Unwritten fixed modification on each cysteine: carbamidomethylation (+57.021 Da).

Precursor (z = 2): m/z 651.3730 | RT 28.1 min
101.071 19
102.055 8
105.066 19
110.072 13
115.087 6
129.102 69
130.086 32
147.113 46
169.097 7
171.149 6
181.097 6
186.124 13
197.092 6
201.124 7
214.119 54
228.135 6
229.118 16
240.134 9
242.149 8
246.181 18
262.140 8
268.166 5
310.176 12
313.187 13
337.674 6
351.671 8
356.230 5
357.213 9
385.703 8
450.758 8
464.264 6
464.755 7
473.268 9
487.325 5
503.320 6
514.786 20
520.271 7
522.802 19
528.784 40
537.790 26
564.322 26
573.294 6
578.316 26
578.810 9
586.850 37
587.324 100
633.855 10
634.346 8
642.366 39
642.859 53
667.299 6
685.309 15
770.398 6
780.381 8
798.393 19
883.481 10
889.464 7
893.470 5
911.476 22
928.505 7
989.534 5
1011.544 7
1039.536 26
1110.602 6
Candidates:
1. EMRREILQVK, probability 0.99
PTMs: none; Molecular formula: C55H100N18O16S; Mass error: +2.2 ppm; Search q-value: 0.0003; Source protein: Delta(14)-sterol reductase LBR (Lbr, Q3U9G9); Species: Mus musculus; Observed mass: 1300.731 Da; Order taken from the database: M2-R4
Marked peaks: 147.113 = y1+, 246.181 = y2+, 487.325 = y4+, 586.850 = y9++, 573.294 = b4+, 351.671 = b5++, 928.505 = b7+, 464.755 = b7++, 528.784 = b8++, 578.316 = b9++, 129.102 = y1-H2O+, 130.086 = y1-NH3+, 356.230 = y3-H2O+, 357.213 = y3-NH3+, 685.309 = b5-NH3+, 798.393 = b6-NH3+, 911.476 = b7-NH3+, 1039.536 = b8-NH3+, 520.271 = b8-NH3++, 102.055 = a1+, 642.366 = prec-H2O++, 642.859 = prec-NH3++, 228.135 = internal QV, 242.149 = internal LQ, 101.071 = immonium Q

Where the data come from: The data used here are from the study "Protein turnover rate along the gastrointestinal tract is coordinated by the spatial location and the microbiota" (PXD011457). The sample was prepared from Mus musculus. The study measures protein turnover and expression of intestinal epithelial cell proteins in mice by in vivo stable isotope labelling over time. Five intestinal segments are compared, and germ-free mice are compared with conventionally raised mice. Conditions of this sample: fraction: SAX fraction pH 11. The digesting enzyme was trypsin. Fragmented using HCD.